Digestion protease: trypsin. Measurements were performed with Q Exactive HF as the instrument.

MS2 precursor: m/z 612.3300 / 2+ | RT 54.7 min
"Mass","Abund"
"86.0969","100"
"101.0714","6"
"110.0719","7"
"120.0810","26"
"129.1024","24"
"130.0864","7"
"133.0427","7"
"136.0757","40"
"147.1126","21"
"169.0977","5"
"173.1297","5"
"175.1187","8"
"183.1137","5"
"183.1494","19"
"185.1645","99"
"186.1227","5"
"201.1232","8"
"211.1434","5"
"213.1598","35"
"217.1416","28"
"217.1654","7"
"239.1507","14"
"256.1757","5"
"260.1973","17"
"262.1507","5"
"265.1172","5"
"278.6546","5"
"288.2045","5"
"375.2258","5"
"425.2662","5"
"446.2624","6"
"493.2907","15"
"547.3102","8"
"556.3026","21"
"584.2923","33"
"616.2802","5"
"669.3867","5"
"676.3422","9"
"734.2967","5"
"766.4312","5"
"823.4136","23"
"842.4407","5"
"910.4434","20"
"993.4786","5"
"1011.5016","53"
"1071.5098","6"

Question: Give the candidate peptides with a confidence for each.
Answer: LVTSFETADIK, 99%

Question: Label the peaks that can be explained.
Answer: 86.0969: Imm-L/I; 120.0810: Imm-F; 129.1024: y_1-H2O; 130.0864: y_1-NH3; 147.1126: y_1; 173.1297: internal-VT-CO; 183.1137: internal-VT-H2O; 185.1645: a_2; 201.1232: internal-VT; 213.1598: b_2; 260.1973: y_2; 375.2258: y_3; 446.2624: y_4; 547.3102: y_5; 676.3422: y_6; 823.4136: y_7; 910.4434: y_8; 993.4786: y_9-H2O; 1011.5016: y_9

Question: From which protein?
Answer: DNA polymerase III PolC-type (polC, Q8DWE0), residues 63 to 73.